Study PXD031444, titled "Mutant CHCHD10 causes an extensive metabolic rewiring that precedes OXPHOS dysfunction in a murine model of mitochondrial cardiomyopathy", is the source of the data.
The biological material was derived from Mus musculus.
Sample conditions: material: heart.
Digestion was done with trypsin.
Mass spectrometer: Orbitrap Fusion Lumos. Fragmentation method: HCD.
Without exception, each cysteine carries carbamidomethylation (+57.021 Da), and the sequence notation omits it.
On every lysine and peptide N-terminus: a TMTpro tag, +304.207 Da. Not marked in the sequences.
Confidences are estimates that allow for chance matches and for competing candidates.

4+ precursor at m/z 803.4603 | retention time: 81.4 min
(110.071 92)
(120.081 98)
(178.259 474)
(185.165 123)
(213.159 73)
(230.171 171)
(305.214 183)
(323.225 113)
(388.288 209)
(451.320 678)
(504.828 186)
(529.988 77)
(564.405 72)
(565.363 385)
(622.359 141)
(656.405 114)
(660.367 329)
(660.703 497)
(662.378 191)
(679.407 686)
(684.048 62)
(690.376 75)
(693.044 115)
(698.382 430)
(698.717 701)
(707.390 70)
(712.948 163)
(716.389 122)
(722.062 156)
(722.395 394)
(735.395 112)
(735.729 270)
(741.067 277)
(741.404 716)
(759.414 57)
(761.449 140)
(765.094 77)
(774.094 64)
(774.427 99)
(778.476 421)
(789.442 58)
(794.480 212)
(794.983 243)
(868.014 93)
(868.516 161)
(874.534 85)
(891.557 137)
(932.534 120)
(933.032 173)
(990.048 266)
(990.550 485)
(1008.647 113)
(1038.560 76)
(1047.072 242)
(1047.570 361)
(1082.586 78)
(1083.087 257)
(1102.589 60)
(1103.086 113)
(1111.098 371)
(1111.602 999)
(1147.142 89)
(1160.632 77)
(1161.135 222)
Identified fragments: 451.320 is y1 | 565.363 is y2 | 679.407 is y3 | 778.476 is y4 | 891.557 is y5 | 1008.647 is b3 | 504.828 is b3++ | 656.405 is b6++ | 712.948 is b7++ | 794.480 is b8++ | 529.988 is b8+++ | 868.014 is b9++ | 932.534 is b10++ | 990.048 is b11++ | 660.367 is b11+++ | 1047.072 is b12++ | 698.382 is b12+++ | 1082.586 is b13++ | 722.062 is b13+++ | 1111.098 is b14++ | 741.067 is b14+++ | 1160.632 is b15++ | 774.094 is b15+++ | 662.378 is y3-NH3 | 761.449 is y4-NH3 | 874.534 is y5-NH3 | 1038.560 is b12-NH3++ | 1102.589 is b14-NH3++ | 185.165 is internal-VI-CO | 213.159 is internal-VI | 120.081 is immonium F | 305.214 is tag ion | 660.703 is b11+++ isotope | 698.717 is b12+++ isotope | 722.395 is b13+++ isotope | 741.404 is b14+++ isotope | 774.427 is b15+++ isotope | 794.983 is b8++ isotope | 868.516 is b9++ isotope | 933.032 is b10++ isotope | 990.550 is b11++ isotope | 1047.570 is b12++ isotope | 1103.086 is b14-NH3++ isotope
Suggested sequence: RKDGVFLYFEDNAGVIVNNK, firm
Modified residues: only the fixed ones
Mass error: +3.2 ppm
Share of listed intensity explained: 73%
Backbone bonds with an ion: 15 of 19
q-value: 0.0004
Protein's organism: Mus musculus
Precursor neutral mass: 3209.812 Da
Order not shown by the fragments: R1-D3, G4-F6